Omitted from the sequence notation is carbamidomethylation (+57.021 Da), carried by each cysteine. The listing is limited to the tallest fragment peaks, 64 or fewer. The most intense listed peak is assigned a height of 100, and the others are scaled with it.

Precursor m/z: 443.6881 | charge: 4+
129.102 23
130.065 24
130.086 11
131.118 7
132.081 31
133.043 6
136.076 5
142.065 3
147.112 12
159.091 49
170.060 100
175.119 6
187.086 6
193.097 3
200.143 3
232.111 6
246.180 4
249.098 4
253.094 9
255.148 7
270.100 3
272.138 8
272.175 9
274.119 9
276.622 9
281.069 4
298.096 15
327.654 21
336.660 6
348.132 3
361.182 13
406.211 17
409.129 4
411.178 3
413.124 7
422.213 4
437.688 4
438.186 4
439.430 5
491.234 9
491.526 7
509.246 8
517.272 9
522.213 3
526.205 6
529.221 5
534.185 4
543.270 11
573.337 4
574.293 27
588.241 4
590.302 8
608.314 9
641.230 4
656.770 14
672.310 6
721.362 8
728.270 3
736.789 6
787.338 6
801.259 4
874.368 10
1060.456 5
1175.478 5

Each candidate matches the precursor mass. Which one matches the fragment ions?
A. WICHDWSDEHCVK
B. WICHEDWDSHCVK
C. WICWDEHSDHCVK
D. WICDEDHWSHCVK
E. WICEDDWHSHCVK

A, that is, WICHDWSDEHCVK. Compare the matched b and y ions: 18 for A, 12 for B, 10 for C, 10 for D and 10 for E.

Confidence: 0.99
Ion assignments:
  129.102 y1-H2O
  130.086 y1-NH3
  133.043 imm C(cam)
  147.112 y1
  159.091 imm W
  246.180 y2
  272.138 y4++
  272.175 a2
  327.654 y5-H2O++
  336.660 y5++
  406.211 y3
  411.178 ICH internal
  413.124 CHD internal
  437.688 y7++
  438.186 y10+++
  439.430 prec-NH3++++
  491.526 y11+++
  522.213 y8-NH3++
  526.205 ICHD internal
  529.221 y12+++
  543.270 y4
  588.241 y9++
  656.770 y10++
  672.310 y5
  728.270 y11-NH3++
  736.789 y11++
  787.338 y6
  874.368 y7
  1060.456 y8
  1175.478 y9